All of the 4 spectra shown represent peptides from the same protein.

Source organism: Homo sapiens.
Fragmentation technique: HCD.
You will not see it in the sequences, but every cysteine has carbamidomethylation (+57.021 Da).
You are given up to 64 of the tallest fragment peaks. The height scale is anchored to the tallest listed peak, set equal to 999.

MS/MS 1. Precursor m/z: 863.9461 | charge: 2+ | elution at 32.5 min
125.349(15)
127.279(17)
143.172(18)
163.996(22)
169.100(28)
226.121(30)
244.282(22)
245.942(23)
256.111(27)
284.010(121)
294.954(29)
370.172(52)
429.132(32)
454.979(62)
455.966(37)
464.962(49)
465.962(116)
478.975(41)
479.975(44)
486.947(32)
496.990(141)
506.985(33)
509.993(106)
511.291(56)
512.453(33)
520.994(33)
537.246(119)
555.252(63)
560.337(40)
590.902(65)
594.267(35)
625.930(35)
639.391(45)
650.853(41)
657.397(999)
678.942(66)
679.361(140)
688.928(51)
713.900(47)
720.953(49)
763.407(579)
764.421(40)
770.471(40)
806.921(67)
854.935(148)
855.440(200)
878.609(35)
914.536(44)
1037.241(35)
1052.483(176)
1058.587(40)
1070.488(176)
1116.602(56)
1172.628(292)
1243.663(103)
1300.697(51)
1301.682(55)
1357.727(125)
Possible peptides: {"GGSPAGGAGGGSSGLPPSTKK": 0.99}
Ions assigned:
125.349(15) <?>
127.279(17) <?>
143.172(18) <?>
163.996(22) <?>
169.100(28) <internal-PA>
226.121(30) <internal-PAG>
244.282(22) <?>
245.942(23) <?>
256.111(27) <?>
284.010(121) <?>
294.954(29) <?>
370.172(52) <b5>
429.132(32) <?>
454.979(62) <?>
455.966(37) <?>
464.962(49) <?>
465.962(116) <?>
478.975(41) <?>
479.975(44) <?>
486.947(32) <?>
496.990(141) <?>
506.985(33) <?>
509.993(106) <?>
511.291(56) <internal-PPSTK>
512.453(33) <?>
520.994(33) <?>
537.246(119) <b8-H2O>
555.252(63) <b8>
560.337(40) <y5>
590.902(65) <?>
594.267(35) <b9-H2O>
625.930(35) <?>
639.391(45) <y6-H2O>
650.853(41) <y15++>
657.397(999) <y6>
678.942(66) <?>
679.361(140) <y16++>
688.928(51) <?>
713.900(47) <?>
720.953(49) <?>
763.407(579) <y18++>
764.421(40) <?>
770.471(40) <y7>
806.921(67) <y19++>
854.935(148) <precursor-H2O++>
855.440(200) <precursor-NH3++>
878.609(35) <?>
914.536(44) <y9>
1037.241(35) <?>
1052.483(176) <b15-H2O>
1058.587(40) <y11>
1070.488(176) <b15>
1116.602(56) <?>
1172.628(292) <y13>
1243.663(103) <y14>
1300.697(51) <y15>
1301.682(55) <?>
1357.727(125) <y16>

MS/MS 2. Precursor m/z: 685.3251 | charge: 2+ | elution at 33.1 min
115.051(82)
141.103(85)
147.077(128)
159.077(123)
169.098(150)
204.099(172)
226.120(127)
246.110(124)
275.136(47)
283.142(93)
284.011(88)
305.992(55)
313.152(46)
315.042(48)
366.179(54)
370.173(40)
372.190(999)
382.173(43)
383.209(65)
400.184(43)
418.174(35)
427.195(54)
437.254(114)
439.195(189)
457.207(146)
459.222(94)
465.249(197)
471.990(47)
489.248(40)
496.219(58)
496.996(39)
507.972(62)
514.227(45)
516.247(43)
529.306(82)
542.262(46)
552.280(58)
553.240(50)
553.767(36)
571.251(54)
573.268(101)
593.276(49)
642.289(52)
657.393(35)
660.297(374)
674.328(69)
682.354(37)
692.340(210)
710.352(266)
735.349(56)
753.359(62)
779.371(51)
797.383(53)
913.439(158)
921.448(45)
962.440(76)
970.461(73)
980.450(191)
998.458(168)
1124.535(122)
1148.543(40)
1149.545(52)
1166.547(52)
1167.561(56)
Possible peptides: {"TGSPGGPGVSGGSPAGGA": 0.99}
Ions assigned:
115.051(82) <internal-GG>
141.103(85) <internal-PA-CO>
147.077(128) <y2>
159.077(123) <b2>
169.098(150) <internal-PA>
204.099(172) <y3>
226.120(127) <internal-PAG>
246.110(124) <b3>
275.136(47) <y4>
283.142(93) <internal-PAGG>
284.011(88) <?>
305.992(55) <?>
313.152(46) <internal-GSPA>
315.042(48) <?>
366.179(54) <internal-PGGPG>
370.173(40) <?>
372.190(999) <y5>
382.173(43) <b5-H2O>
383.209(65) <?>
400.184(43) <b5>
418.174(35) <?>
427.195(54) <?>
437.254(114) <?>
439.195(189) <b6-H2O>
457.207(146) <b6>
459.222(94) <y6>
465.249(197) <internal-PGGPGV>
471.990(47) <?>
489.248(40) <?>
496.219(58) <?>
496.996(39) <?>
507.972(62) <?>
514.227(45) <?>
516.247(43) <y7>
529.306(82) <?>
542.262(46) <?>
552.280(58) <?>
553.240(50) <?>
553.767(36) <?>
571.251(54) <?>
573.268(101) <y8>
593.276(49) <b8-H2O>
642.289(52) <y9-H2O>
657.393(35) <?>
660.297(374) <y9>
674.328(69) <?>
682.354(37) <a9>
692.340(210) <b9-H2O>
710.352(266) <b9>
735.349(56) <?>
753.359(62) <?>
779.371(51) <b10-H2O>
797.383(53) <b10>
913.439(158) <y12>
921.448(45) <?>
962.440(76) <?>
970.461(73) <y13>
980.450(191) <b13-H2O>
998.458(168) <b13>
1124.535(122) <y15>
1148.543(40) <b15-H2O>
1149.545(52) <b15-H2O isotope>
1166.547(52) <b15>
1167.561(56) <?>

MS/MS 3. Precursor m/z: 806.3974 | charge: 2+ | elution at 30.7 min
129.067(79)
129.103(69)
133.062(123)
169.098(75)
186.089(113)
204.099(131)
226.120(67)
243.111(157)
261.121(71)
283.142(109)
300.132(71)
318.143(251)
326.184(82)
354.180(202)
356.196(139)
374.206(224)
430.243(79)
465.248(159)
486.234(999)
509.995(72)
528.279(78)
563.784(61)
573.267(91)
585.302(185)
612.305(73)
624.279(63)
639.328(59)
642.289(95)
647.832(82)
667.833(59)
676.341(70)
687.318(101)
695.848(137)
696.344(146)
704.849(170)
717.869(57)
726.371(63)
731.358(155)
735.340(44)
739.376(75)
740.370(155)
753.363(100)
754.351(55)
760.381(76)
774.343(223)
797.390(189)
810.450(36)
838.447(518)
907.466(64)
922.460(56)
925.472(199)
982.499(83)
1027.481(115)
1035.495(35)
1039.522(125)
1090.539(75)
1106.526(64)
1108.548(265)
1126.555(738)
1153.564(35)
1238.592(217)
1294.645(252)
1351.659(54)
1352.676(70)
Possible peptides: {"KTGSPGGPGVSGGSPAGGAGG": 0.99}
Ions assigned:
129.067(79) <internal-AG>
129.103(69) <?>
133.062(123) <y2>
169.098(75) <internal-PA>
186.089(113) <y3-H2O>
204.099(131) <y3>
226.120(67) <internal-PAG>
243.111(157) <y4-H2O>
261.121(71) <y4>
283.142(109) <internal-PAGG>
300.132(71) <?>
318.143(251) <y5>
326.184(82) <?>
354.180(202) <internal-PAGGA>
356.196(139) <b4-H2O>
374.206(224) <b4>
430.243(79) <?>
465.248(159) <internal-PGGPGV>
486.234(999) <y7>
509.995(72) <?>
528.279(78) <b6>
563.784(61) <b14++>
573.267(91) <y8>
585.302(185) <b7>
612.305(73) <b15++>
624.279(63) <?>
639.328(59) <?>
642.289(95) <?>
647.832(82) <b16++>
667.833(59) <?>
676.341(70) <b17++>
687.318(101) <y10>
695.848(137) <b18-H2O++>
696.344(146) <b18-NH3++>
704.849(170) <b18++>
717.869(57) <?>
726.371(63) <?>
731.358(155) <b19-H2O++>
735.340(44) <?>
739.376(75) <b9>
740.370(155) <b19++>
753.363(100) <?>
754.351(55) <?>
760.381(76) <?>
774.343(223) <y11>
797.390(189) <precursor-H2O++>
810.450(36) <a10>
838.447(518) <b10>
907.466(64) <b11-H2O>
922.460(56) <?>
925.472(199) <b11>
982.499(83) <b12>
1027.481(115) <y14>
1035.495(35) <?>
1039.522(125) <b13>
1090.539(75) <?>
1106.526(64) <?>
1108.548(265) <b14-H2O>
1126.555(738) <b14>
1153.564(35) <?>
1238.592(217) <y17>
1294.645(252) <b16>
1351.659(54) <b17>
1352.676(70) <?>

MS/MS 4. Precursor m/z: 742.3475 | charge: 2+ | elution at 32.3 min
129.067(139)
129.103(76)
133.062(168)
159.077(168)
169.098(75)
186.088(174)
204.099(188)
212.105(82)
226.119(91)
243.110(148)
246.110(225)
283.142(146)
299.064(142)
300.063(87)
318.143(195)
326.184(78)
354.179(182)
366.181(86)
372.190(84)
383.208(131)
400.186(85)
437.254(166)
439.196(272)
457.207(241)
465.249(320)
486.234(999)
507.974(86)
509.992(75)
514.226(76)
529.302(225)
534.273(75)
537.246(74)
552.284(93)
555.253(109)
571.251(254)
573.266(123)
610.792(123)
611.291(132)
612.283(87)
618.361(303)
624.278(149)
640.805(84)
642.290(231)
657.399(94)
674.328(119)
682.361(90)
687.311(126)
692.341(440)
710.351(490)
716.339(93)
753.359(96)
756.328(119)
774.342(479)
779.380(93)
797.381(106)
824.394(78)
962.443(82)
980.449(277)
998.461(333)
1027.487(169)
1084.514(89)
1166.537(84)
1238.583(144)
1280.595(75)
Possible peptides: {"TGSPGGPGVSGGSPAGGAGG": 0.99}
Ions assigned:
129.067(139) <internal-AG>
129.103(76) <?>
133.062(168) <y2>
159.077(168) <b2>
169.098(75) <internal-PA>
186.088(174) <y3-H2O>
204.099(188) <y3>
212.105(82) <internal-PGG>
226.119(91) <internal-PAG>
243.110(148) <y4-H2O>
246.110(225) <b3>
283.142(146) <internal-PAGG>
299.064(142) <?>
300.063(87) <?>
318.143(195) <y5>
326.184(78) <?>
354.179(182) <internal-PAGGA>
366.181(86) <internal-PGGPG>
372.190(84) <a5>
383.208(131) <?>
400.186(85) <b5>
437.254(166) <?>
439.196(272) <b6-H2O>
457.207(241) <b6>
465.249(320) <internal-PGGPGV>
486.234(999) <y7>
507.974(86) <?>
509.992(75) <?>
514.226(76) <?>
529.302(225) <?>
534.273(75) <?>
537.246(74) <?>
552.284(93) <?>
555.253(109) <y8-H2O>
571.251(254) <?>
573.266(123) <y8>
610.792(123) <?>
611.291(132) <?>
612.283(87) <y9-H2O>
618.361(303) <?>
624.278(149) <?>
640.805(84) <?>
642.290(231) <?>
657.399(94) <?>
674.328(119) <?>
682.361(90) <?>
687.311(126) <y10>
692.341(440) <b9-H2O>
710.351(490) <b9>
716.339(93) <?>
753.359(96) <?>
756.328(119) <y11-H2O>
774.342(479) <y11>
779.380(93) <b10-H2O>
797.381(106) <b10>
824.394(78) <?>
962.443(82) <?>
980.449(277) <b13-H2O>
998.461(333) <b13>
1027.487(169) <y14>
1084.514(89) <y15>
1166.537(84) <?>
1238.583(144) <y17>
1280.595(75) <b17>

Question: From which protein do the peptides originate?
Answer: Cytoplasmic dynein 1 light intermediate chain 1 (DYNC1LI1, Q9Y6G9).

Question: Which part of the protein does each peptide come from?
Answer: KTGSPGGPGVSGGSPAGGAGG (455-475), TGSPGGPGVSGGSPAGGA (456-473), TGSPGGPGVSGGSPAGGAGG (456-475), GGSPAGGAGGGSSGLPPSTKK (466-486).

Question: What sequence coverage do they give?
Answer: Of the 523 residues in the protein, the peptides cover 32, or 6%.